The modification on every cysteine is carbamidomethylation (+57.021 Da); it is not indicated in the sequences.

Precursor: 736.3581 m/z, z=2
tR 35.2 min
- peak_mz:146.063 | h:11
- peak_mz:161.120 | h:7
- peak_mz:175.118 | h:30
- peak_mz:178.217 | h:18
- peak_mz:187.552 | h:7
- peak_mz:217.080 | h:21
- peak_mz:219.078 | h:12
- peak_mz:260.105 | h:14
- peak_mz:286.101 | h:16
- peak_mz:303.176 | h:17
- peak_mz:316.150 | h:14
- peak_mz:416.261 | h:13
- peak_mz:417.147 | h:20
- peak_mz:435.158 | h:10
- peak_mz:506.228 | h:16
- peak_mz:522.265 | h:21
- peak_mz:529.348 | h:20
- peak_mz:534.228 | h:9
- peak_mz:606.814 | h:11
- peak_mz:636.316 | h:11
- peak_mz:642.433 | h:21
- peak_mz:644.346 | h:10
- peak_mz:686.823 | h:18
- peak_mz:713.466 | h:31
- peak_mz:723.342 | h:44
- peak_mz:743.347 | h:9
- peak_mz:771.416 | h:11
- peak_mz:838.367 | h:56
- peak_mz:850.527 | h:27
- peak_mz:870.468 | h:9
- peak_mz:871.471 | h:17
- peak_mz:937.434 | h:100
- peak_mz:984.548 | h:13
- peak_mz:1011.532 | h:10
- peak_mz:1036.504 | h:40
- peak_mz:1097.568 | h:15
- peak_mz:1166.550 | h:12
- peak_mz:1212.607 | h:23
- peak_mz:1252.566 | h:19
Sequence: VCDSCHALLIQR [99%]
Modifications: only the fixed ones; Explained intensity: 31%; Bond coverage: 10 of 11; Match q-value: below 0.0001; Species: Homo sapiens; Measured neutral mass: 1470.702 Da; Order not shown by the fragments: S4-C5
Assigned peaks:
- peak_mz:146.063 | h:11 | annotation:unassigned
- peak_mz:161.120 | h:7 | annotation:unassigned
- peak_mz:175.118 | h:30 | annotation:y1
- peak_mz:178.217 | h:18 | annotation:unassigned
- peak_mz:187.552 | h:7 | annotation:unassigned
- peak_mz:217.080 | h:21 | annotation:unassigned
- peak_mz:219.078 | h:12 | annotation:unassigned
- peak_mz:260.105 | h:14 | annotation:b2
- peak_mz:286.101 | h:16 | annotation:unassigned
- peak_mz:303.176 | h:17 | annotation:y2
- peak_mz:316.150 | h:14 | annotation:unassigned
- peak_mz:416.261 | h:13 | annotation:y3
- peak_mz:417.147 | h:20 | annotation:unassigned
- peak_mz:435.158 | h:10 | annotation:unassigned
- peak_mz:506.228 | h:16 | annotation:unassigned
- peak_mz:522.265 | h:21 | annotation:unassigned
- peak_mz:529.348 | h:20 | annotation:y4
- peak_mz:534.228 | h:9 | annotation:unassigned
- peak_mz:606.814 | h:11 | annotation:y10 2+
- peak_mz:636.316 | h:11 | annotation:unassigned
- peak_mz:642.433 | h:21 | annotation:y5
- peak_mz:644.346 | h:10 | annotation:unassigned
- peak_mz:686.823 | h:18 | annotation:y11 2+
- peak_mz:713.466 | h:31 | annotation:y6
- peak_mz:723.342 | h:44 | annotation:unassigned
- peak_mz:743.347 | h:9 | annotation:unassigned
- peak_mz:771.416 | h:11 | annotation:unassigned
- peak_mz:838.367 | h:56 | annotation:unassigned
- peak_mz:850.527 | h:27 | annotation:y7
- peak_mz:870.468 | h:9 | annotation:unassigned
- peak_mz:871.471 | h:17 | annotation:unassigned
- peak_mz:937.434 | h:100 | annotation:unassigned
- peak_mz:984.548 | h:13 | annotation:unassigned
- peak_mz:1011.532 | h:10 | annotation:unassigned
- peak_mz:1036.504 | h:40 | annotation:unassigned
- peak_mz:1097.568 | h:15 | annotation:y9
- peak_mz:1166.550 | h:12 | annotation:unassigned
- peak_mz:1212.607 | h:23 | annotation:y10
- peak_mz:1252.566 | h:19 | annotation:unassigned

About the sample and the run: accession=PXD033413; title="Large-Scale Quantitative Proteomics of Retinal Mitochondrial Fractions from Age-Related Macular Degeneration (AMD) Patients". The sample was obtained from Homo sapiens. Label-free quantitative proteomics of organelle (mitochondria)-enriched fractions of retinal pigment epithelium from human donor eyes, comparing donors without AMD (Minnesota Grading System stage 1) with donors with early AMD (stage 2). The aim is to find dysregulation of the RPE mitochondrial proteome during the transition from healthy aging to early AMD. Experimental condition: material: retinal pigment epithelium, organelle-enriched fraction; clinical group: early AMD (Minnesota Grading System stage 2). Enzyme used for proteolysis: trypsin. Instrument for these spectra: Orbitrap Fusion Lumos.